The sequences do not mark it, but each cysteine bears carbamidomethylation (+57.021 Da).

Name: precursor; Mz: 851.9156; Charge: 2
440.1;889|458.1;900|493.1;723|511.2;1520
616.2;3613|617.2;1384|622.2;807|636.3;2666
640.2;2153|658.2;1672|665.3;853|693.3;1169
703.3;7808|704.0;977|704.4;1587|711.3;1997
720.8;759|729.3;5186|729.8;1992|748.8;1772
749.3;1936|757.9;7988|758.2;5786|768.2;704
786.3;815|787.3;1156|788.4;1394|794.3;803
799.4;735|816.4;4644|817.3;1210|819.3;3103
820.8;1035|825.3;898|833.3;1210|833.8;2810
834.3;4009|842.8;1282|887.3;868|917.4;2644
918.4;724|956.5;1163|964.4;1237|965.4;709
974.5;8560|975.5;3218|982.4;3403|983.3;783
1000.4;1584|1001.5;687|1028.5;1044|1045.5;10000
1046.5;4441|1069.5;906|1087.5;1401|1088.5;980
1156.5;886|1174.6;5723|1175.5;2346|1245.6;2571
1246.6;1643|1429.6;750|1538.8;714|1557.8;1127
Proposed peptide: TSGPDAEAGTLSGGNLQK
Reliability: strong
Alternative assignments: TPGSDAEAGTLSGGNLQK - very weak
PTMs: none; Chemical formula: C69H115N21O29; Theoretical neutral mass: 1701.8170 Da; Precursor mass error: -0.2 ppm; Explained intensity: 72%; Bonds covered: 9 of 17; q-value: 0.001; Observed mass: 1701.817 Da; Stretches of unproven order: T1-S2, G3-D5, G13-K18
Fragment assignments under the best match:
440.1 → b5-H2O
458.1 → b5
511.2 → b6-H2O
616.2 → y6
617.2 → y6 isotope
640.2 → b7-H2O
658.2 → b7
703.3 → y7
711.3 → b8-H2O
729.3 → b8
748.8 → y16-H2O++
757.9 → y16++
768.2 → b9-H2O
786.3 → b9
799.4 → y8-NH3
816.4 → y8
817.3 → y8 isotope
842.8 → precursor-H2O++
887.3 → b10
917.4 → y9
918.4 → y9 isotope
956.5 → y10-H2O
974.5 → y10
975.5 → y10 isotope
982.4 → b11-H2O
983.3 → b11-H2O isotope
1000.4 → b11
1001.5 → b11 isotope
1028.5 → y11-NH3
1045.5 → y11
1046.5 → y11 isotope
1069.5 → b12-H2O
1087.5 → b12
1088.5 → b12 isotope
1156.5 → y12-H2O
1174.6 → y12
1175.5 → y12 isotope
1245.6 → y13
1246.6 → y13 isotope
1538.8 → b17-H2O

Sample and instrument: This sample is of Rhizobium cf. leguminosarum origin. The sample: material: whole cell lysate; treatment: sulfoquinovose. Proteins were cut into peptides with trypsin. MS2 spectra: CID, acquired on LTQ Orbitrap Elite. MS2 resolution: low (0.5 m/z tolerance).